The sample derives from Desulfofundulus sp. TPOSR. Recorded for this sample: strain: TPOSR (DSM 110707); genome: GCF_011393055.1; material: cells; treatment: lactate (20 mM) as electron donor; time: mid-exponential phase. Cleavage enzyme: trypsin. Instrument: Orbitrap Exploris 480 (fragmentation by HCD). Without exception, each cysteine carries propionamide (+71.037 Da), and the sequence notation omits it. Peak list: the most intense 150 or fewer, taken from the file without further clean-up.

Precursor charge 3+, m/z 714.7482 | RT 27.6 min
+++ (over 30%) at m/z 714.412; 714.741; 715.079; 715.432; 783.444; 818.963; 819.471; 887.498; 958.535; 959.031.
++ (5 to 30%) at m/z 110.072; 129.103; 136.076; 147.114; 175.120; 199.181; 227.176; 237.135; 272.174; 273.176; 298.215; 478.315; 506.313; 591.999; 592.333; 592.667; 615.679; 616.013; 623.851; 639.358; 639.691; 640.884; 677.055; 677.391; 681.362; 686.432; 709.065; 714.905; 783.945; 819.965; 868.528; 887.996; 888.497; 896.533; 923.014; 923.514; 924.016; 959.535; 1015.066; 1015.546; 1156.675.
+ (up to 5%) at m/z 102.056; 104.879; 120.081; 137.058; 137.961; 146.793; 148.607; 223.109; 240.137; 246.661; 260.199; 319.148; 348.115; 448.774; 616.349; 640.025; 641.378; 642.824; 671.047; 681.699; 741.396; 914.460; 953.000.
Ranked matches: {"ILAAHAGLDRVEPGQLINVR": "90%"}
Modifications: none
Elemental formula: C94H160N30O27
Calculated mass: 2141.2069 Da
Precursor error: +7.4 ppm
Share of listed intensity explained: 49%
Precursor neutral mass: 2141.223 Da
Residues the ladder does not order: G7-D9, R10-E12, P13-V19
Matched peaks: y15++ = 818.963, y18++ = 958.535, y18++ isotope = 959.031, y16++ = 887.498, y15++ isotope = 819.471, y14++ = 783.444, y16++ isotope = 887.996, y19+++ isotope = 677.391, y18+++ isotope = 639.691, y14++ isotope = 783.945, b2 = 227.176, y18+++ = 639.358, y17++ = 923.014, a2 = 199.181, y17++ isotope = 923.514, y16++ 2nd isotope = 888.497, y19+++ = 677.055, imm. H = 110.072, y18++ 2nd isotope = 959.535, y17+++ = 615.679, b3 = 298.215, y8 = 896.533, y1 = 175.120, b12++ = 623.851, y11++ = 640.884, y17++ 2nd isotope = 924.016, y17+++ isotope = 616.013, prec-NH3+++ = 709.065, a5 = 478.315, b5 = 506.313, y19++ = 1015.066, y8++ = 448.774, y17+++ 2nd isotope = 616.349, y18+++ 2nd isotope = 640.025, imm. E = 102.056